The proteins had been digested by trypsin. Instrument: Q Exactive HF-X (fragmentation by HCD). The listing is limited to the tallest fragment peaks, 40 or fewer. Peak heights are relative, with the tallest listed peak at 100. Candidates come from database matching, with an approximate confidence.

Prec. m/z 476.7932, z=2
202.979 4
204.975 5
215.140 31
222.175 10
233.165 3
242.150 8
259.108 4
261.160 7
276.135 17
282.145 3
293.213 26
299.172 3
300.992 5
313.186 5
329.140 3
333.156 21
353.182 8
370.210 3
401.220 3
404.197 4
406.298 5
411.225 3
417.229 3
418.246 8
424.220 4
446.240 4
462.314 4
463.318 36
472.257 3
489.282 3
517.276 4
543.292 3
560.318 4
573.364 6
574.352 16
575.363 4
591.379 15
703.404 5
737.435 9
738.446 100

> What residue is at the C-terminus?
That is lysine (K).

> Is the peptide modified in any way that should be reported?
Yes, a SILAC label on K9.

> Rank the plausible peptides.
TIFQGIAAK(+4)
Certainty: confident, 99%

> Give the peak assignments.
738.446 y7; 463.318 y5; 215.140 b2; 293.213 y3; 333.156 internal FQG; 276.135 internal FQ; 574.352 y6-NH3; 591.379 y6; 222.175 y2; 242.150 internal GIA; 261.160 internal IF; 313.186 internal GIAA; 406.298 y4; 446.240 internal IFQG; 370.210 internal QGIA; 233.165 internal IF-CO; 299.172 internal QGI; 472.257 b4-H2O